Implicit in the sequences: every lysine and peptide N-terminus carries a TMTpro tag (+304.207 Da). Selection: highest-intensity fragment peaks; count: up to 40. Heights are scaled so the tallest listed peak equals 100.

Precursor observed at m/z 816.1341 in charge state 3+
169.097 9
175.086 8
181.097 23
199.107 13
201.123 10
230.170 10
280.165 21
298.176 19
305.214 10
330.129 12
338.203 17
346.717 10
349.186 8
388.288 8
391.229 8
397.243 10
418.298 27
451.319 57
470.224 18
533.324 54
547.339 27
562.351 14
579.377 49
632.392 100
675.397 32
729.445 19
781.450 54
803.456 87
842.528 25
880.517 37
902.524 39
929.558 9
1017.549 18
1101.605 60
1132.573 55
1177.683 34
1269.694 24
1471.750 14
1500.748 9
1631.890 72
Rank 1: LDVPISGDPAPTVVW[Oxidation]QK
Conf.: 90%
Runners-up: none close
PTMs: oxidation on W15 | Precursor error: +1.6 ppm | Share of listed intensity explained: 62% | Backbone bonds with an ion: 12 of 16 | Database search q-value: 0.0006 | Source protein: Myosin-binding protein C, cardiac-type (Mybpc3, O70468) | Protein positions: 665-681 | Species: Mus musculus | Stretches of unproven order: G7-D8, P9-A10, P11-V13
Ion assignments:
ion	m/z
PA internal	169.097
PT-H2O internal	181.097
PT internal	199.107
IS internal	201.123
PIS-H2O internal	280.165
PIS internal	298.176
intact tag	305.214
y3++	391.229
VPIS internal	397.243
b1	418.298
y1	451.319
PISGD internal	470.224
b2	533.324
y2-NH3	562.351
y2	579.377
b3	632.392
b4	729.445
y3	781.450
b5	842.528
y4	880.517
b6	929.558
b8	1101.605
y7	1177.683
b10	1269.694

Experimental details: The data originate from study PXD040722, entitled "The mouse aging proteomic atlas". Sample from Mus musculus. Conditions of this sample: strain: C57BL/6J; genotype: wild type; mixed in run: ages 6, 15, 24 and 30 months. Digestion: trypsin. Spectra were acquired on Orbitrap Fusion Lumos.